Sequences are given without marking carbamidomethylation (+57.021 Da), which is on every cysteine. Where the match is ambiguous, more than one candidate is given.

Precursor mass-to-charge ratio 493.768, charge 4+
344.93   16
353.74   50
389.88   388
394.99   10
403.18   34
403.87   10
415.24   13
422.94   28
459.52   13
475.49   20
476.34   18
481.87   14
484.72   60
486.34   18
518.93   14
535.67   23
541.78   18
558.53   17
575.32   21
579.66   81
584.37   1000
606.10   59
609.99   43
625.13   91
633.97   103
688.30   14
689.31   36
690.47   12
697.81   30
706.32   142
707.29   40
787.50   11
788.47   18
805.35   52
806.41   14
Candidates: {"VGGSNYQVPVEVR[Label:13C(6)15N(4)]PER[Label:13C(6)15N(4)]R[Label:13C(6)15N(4)]": 0.99}
Molecular formula: C65[13C]18H136N16[15N]12O26; Explained intensity: 77%; Bonds covered: 4 of 16; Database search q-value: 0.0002; From protein: Small ribosomal subunit protein uS7 (rpsG, A6QEJ8); Residues: 80-96; Species: Staphylococcus aureus
What each peak is:
y9³⁺	389.88
b8²⁺	403.18
y8²⁺	535.67
y9-H2O²⁺	575.32
y9²⁺	584.37
y16³⁺ or y10-H2O²⁺	625.13
y10²⁺	633.97
y11²⁺	697.81
b7	706.32
b7+i	707.29
b8	805.35
b8+i	806.41

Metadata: The sample originates from Staphylococcus aureus subsp. aureus str. Newman. The enzyme used for digestion was trypsin. Expect fragment mass errors of up to 0.5 m/z.